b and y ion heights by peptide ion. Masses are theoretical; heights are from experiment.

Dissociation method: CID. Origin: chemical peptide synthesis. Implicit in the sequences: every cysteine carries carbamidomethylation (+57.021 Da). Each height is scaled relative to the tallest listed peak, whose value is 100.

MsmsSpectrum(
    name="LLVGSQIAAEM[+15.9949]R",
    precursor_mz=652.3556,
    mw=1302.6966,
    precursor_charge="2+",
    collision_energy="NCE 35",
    peaks=[
    (539.271, 100, "y10++"),
    (593.271, 70, "y5"),
    (978.467, 57, "y9"),
    (522.234, 54, "y4"),
    (706.355, 34, "y6"),
    (782.477, 30, "b8"),
    (711.440, 28, "b7"),
    (451.197, 23, "y3"),
    (1077.536, 21, "y10"),
    (834.414, 17, "y7"),
    (598.356, 16, "b6"),
    (853.514, 16, "b9"),
    (921.446, 15, "y8"),
    (227.175, 14, "b2"),
    (595.814, 11, "y11++"),
    (322.154, 8, "y2"),
    (326.244, 8, "b3"),
    (982.557, 8, "b10"),
    (470.297, 5, "b5"),
    (1129.592, 4, "b11"),
    (383.265, 3, "b4"),
    (461.227, 2, "y8++"),
    (489.737, 2, "y9++")
]
)

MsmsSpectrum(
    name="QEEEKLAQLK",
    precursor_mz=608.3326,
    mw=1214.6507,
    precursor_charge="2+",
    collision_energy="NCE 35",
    peaks=[
    (459.293, 100, "y4"),
    (572.377, 100, "y5"),
    (958.557, 100, "y8"),
    (700.472, 83, "y6"),
    (535.280, 67, "b9++"),
    (829.514, 67, "y7"),
    (260.197, 33, "y2"),
    (387.151, 33, "b3"),
    (388.255, 33, "y3"),
    (415.261, 33, "y7++"),
    (479.782, 33, "y8++"),
    (1069.552, 33, "b9"),
    (258.108, 17, "b2"),
    (516.194, 17, "b4"),
    (544.303, 17, "y9++"),
    (956.468, 17, "b8")
]
)

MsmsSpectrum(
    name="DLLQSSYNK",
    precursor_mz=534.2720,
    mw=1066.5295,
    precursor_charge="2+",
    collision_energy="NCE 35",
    peaks=[
    (726.342, 100, "y6"),
    (598.283, 85, "y5"),
    (839.426, 74, "y7"),
    (420.217, 60, "y7++"),
    (229.118, 50, "b2"),
    (342.202, 49, "b3"),
    (470.261, 33, "b4"),
    (511.251, 27, "y4"),
    (424.219, 14, "y3"),
    (557.293, 13, "b5"),
    (921.431, 12, "b8"),
    (261.156, 10, "y2"),
    (644.325, 8, "b6"),
    (807.388, 6, "b7"),
    (476.759, 3, "y8++"),
    (363.674, 2, "y6++")
]
)

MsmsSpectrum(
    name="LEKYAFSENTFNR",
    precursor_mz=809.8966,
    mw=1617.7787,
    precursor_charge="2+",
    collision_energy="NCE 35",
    peaks=[
    (688.833, 100, "y11++"),
    (1085.501, 94, "y9"),
    (1014.464, 90, "y8"),
    (1248.564, 72, "y10"),
    (867.396, 68, "y7"),
    (534.292, 47, "b4"),
    (752.398, 35, "b6"),
    (651.321, 29, "y5"),
    (753.355, 28, "y12++"),
    (605.329, 26, "b5"),
    (780.363, 19, "y6"),
    (968.472, 10, "b8"),
    (371.229, 9, "b3"),
    (537.278, 9, "y4"),
    (436.230, 7, "y3"),
    (839.430, 7, "b7"),
    (1376.659, 6, "y11"),
    (1082.515, 5, "b9"),
    (1444.674, 5, "b12"),
    (624.786, 4, "y10++"),
    (1183.563, 4, "b10"),
    (507.736, 3, "y8++"),
    (665.819, 3, "b11++"),
    (1330.631, 3, "b11"),
    (243.134, 2, "b2"),
    (289.162, 2, "y2"),
    (541.761, 2, "b9++"),
    (722.841, 2, "b12++"),
    (434.201, 1, "y7++"),
    (543.254, 1, "y9++"),
    (592.285, 1, "b10++")
]
)

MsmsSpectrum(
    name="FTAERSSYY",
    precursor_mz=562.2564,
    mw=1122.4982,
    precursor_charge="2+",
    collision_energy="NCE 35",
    peaks=[
    (875.389, 100, "y7"),
    (942.432, 94, "b8"),
    (779.368, 38, "b7"),
    (345.145, 28, "y2"),
    (249.123, 26, "b2"),
    (182.081, 25, "y1"),
    (471.719, 25, "b8++"),
    (449.203, 18, "b4"),
    (804.352, 17, "y6"),
    (605.304, 15, "b5"),
    (675.310, 13, "y5"),
    (976.437, 10, "y8"),
    (692.336, 9, "b6"),
    (438.198, 6, "y7++"),
    (519.209, 5, "y4"),
    (320.160, 4, "b3"),
    (488.722, 4, "y8++"),
    (346.672, 3, "b6++"),
    (432.177, 3, "y3"),
    (338.158, 2, "y5++")
]
)

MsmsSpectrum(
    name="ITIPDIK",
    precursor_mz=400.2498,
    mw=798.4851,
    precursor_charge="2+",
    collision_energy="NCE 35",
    peaks=[
    (585.361, 100, "y5"),
    (472.277, 53, "y4"),
    (260.197, 52, "y2"),
    (215.139, 41, "b2"),
    (540.303, 28, "b5"),
    (686.408, 26, "y6"),
    (328.223, 6, "b3"),
    (293.184, 4, "y5++"),
    (147.113, 1, "y1")
]
)

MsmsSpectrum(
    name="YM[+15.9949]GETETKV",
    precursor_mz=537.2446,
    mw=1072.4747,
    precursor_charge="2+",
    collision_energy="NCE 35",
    peaks=[
    (763.383, 100, "y7"),
    (311.106, 27, "b2"),
    (347.229, 17, "y3"),
    (577.319, 14, "y5"),
    (828.308, 13, "b7"),
    (727.260, 12, "b6"),
    (478.705, 11, "b8++"),
    (497.170, 10, "b4"),
    (455.713, 7, "y8++"),
    (246.181, 6, "y2"),
    (910.419, 6, "y8"),
    (956.403, 4, "b8"),
    (476.271, 3, "y4"),
    (706.362, 3, "y6"),
    (368.127, 2, "b3"),
    (598.218, 2, "b5")
]
)

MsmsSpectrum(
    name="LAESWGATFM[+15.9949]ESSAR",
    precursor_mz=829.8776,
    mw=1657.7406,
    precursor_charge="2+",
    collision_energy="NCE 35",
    peaks=[
    (1072.473, 100, "y10"),
    (944.414, 60, "y8"),
    (843.367, 29, "y7"),
    (1015.451, 27, "y9"),
    (696.298, 21, "y6"),
    (1258.552, 21, "y11"),
    (587.282, 15, "b5"),
    (549.263, 13, "y5"),
    (737.817, 13, "y13++"),
    (1345.584, 13, "y12"),
    (715.341, 12, "b7"),
    (420.220, 10, "y4"),
    (673.296, 10, "y12++"),
    (629.780, 9, "y11++"),
    (816.389, 9, "b8"),
    (333.188, 6, "y3"),
    (644.304, 6, "b6"),
    (773.336, 6, "y14++"),
    (1239.535, 6, "b11"),
    (963.457, 5, "b9"),
    (1110.492, 5, "b10"),
    (1326.567, 5, "b12"),
    (314.171, 4, "b3"),
    (401.203, 4, "b4"),
    (1484.636, 4, "b14"),
    (1413.599, 2, "b13"),
    (246.156, 1, "y2"),
    (1474.627, 1, "y13")
]
)

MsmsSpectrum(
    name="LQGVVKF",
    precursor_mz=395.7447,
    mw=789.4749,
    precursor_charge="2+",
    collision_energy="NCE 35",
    peaks=[
    (549.340, 100, "y5"),
    (242.150, 42, "b2"),
    (166.086, 23, "y1"),
    (625.403, 18, "b6"),
    (339.203, 12, "y6++"),
    (294.181, 8, "y2"),
    (497.308, 6, "b5"),
    (299.171, 5, "b3"),
    (313.205, 5, "b6++"),
    (677.398, 5, "y6"),
    (492.318, 3, "y4")
]
)

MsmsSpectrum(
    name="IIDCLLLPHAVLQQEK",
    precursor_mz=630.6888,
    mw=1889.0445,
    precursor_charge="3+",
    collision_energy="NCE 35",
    peaks=[
    (832.445, 100, "y14++"),
    (581.833, 50, "y10++"),
    (525.291, 22, "y9++"),
    (728.401, 15, "b6"),
    (774.932, 10, "y13++"),
    (476.764, 8, "y8++"),
    (615.317, 7, "b5"),
    (888.987, 7, "y15++"),
    (694.917, 6, "y12++"),
    (227.175, 5, "b2"),
    (841.485, 4, "b7"),
    (502.233, 3, "b4"),
    (638.375, 3, "y11++"),
    (342.202, 2, "b3"),
    (815.462, 2, "y7"),
    (1049.574, 2, "y9"),
    (276.155, 1, "y2"),
    (573.821, 1, "b10++"),
    (645.357, 1, "y5"),
    (744.425, 1, "y6")
]
)

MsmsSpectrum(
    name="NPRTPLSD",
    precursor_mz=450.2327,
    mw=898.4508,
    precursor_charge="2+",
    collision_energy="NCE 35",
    peaks=[
    (383.714, 100, "b7++"),
    (679.389, 77, "b6"),
    (221.077, 54, "y2"),
    (393.211, 45, "y7++"),
    (431.214, 19, "y4"),
    (469.252, 17, "b4"),
    (766.421, 14, "b7"),
    (368.204, 9, "b3"),
    (532.261, 8, "y5"),
    (688.362, 8, "y6"),
    (134.045, 7, "y1"),
    (340.198, 6, "b6++"),
    (212.103, 5, "b2"),
    (283.656, 2, "b5++"),
    (334.161, 2, "y3"),
    (785.415, 2, "y7")
]
)

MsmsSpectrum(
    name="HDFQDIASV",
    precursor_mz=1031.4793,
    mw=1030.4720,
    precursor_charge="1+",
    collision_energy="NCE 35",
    peaks=[
    (827.368, 100, "b7"),
    (756.331, 87, "b6"),
    (914.400, 48, "b8"),
    (643.247, 43, "b5"),
    (528.220, 11, "b4"),
    (779.393, 5, "y7"),
    (504.266, 3, "y5"),
    (400.162, 2, "b3"),
    (632.325, 2, "y6")
]
)

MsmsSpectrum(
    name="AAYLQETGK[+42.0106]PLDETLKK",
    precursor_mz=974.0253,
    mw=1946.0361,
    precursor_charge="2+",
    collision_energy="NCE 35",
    peaks=[
    (943.546, 100, "y8"),
    (1271.721, 33, "y11"),
    (1004.505, 32, "b9"),
    (1170.673, 32, "y10"),
    (1113.651, 22, "y9"),
    (1400.763, 20, "y12"),
    (902.988, 19, "y15++"),
    (618.382, 18, "y5"),
    (821.457, 16, "y14++"),
    (733.409, 15, "y6"),
    (900.973, 10, "b16++"),
    (777.378, 7, "b7"),
    (938.507, 7, "y16++"),
    (1329.668, 7, "b12"),
    (764.914, 6, "y13++"),
    (306.145, 5, "b3"),
    (419.229, 5, "b4"),
    (489.340, 5, "y4"),
    (547.287, 5, "b5"),
    (676.330, 5, "b6"),
    (846.493, 5, "y7"),
    (1214.642, 5, "b11"),
    (1528.822, 5, "y13"),
    (665.338, 4, "b12++"),
    (834.399, 4, "b8"),
    (1101.557, 4, "b10"),
    (1672.843, 4, "b15"),
    (551.282, 3, "b10++"),
    (700.885, 3, "y12++"),
    (1458.711, 3, "b13"),
    (472.277, 2, "y8++"),
    (557.329, 2, "y9++"),
    (607.824, 2, "b11++"),
    (780.383, 2, "b14++"),
    (1559.759, 2, "b14"),
    (388.292, 1, "y3"),
    (836.925, 1, "b15++"),
    (1641.906, 1, "y14")
]
)